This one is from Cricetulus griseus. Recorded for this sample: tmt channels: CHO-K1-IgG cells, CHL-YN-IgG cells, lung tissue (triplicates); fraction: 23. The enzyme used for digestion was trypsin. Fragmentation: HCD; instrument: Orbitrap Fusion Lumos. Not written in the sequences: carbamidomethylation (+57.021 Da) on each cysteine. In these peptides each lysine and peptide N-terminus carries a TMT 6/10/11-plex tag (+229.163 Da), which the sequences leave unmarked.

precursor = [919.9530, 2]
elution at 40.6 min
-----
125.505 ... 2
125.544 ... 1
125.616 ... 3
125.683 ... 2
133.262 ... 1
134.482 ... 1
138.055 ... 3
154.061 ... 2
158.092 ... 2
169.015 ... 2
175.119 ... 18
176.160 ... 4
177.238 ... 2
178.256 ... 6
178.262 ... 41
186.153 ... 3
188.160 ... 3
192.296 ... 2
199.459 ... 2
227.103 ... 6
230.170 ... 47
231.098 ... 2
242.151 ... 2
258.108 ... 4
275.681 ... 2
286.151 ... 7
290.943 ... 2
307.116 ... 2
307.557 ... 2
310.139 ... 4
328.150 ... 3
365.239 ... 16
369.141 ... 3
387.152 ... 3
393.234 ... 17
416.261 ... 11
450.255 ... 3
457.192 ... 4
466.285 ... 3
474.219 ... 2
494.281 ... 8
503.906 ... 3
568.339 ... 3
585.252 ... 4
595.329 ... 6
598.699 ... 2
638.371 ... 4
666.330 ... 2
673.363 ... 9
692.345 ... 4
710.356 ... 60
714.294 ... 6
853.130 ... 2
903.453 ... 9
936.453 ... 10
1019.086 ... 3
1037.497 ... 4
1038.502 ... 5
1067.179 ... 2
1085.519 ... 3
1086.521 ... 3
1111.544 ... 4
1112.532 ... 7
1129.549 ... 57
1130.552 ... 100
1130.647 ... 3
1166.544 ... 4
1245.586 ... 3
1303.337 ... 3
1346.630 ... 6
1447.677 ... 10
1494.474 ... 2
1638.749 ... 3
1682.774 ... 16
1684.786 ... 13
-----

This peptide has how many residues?
It contains 13 residues.

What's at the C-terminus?
The residue is arginine (R).

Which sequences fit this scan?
{"YTTDPETEQELQR": "high"}

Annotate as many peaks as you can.
  175.119 y1
  416.261 y3
  673.363 y5
  903.453 y7
  1129.549 y9
  393.234 b1
  494.281 b2
  595.329 b3
  710.356 b4
  936.453 b6
  1037.497 b7
  1166.544 b8
  158.092 y1-NH3
  286.151 y2-NH3
  1111.544 y9-H2O
  1112.532 y9-NH3
  692.345 b4-H2O
  365.239 a1
  466.285 a2
  227.103 PE internal
  231.098 ET internal
  242.151 LQ internal
  258.108 EQ internal
  310.139 PET-H2O internal
  328.150 PET internal
  369.141 EQE-H2O internal
  387.152 EQE internal
  457.192 PETE internal
  585.252 PETEQ internal
  714.294 PETEQE internal
  230.170 cleaved tag
  1038.502 b7 M+1

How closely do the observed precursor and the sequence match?
Since the calculated m/z is 919.9521, the error works out to +1.0 ppm.

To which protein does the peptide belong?
Periplakin (Ppl, A0A8C2LVS3), residues 1238 to 1250; the same sequence is also encoded elsewhere (other genes: 1).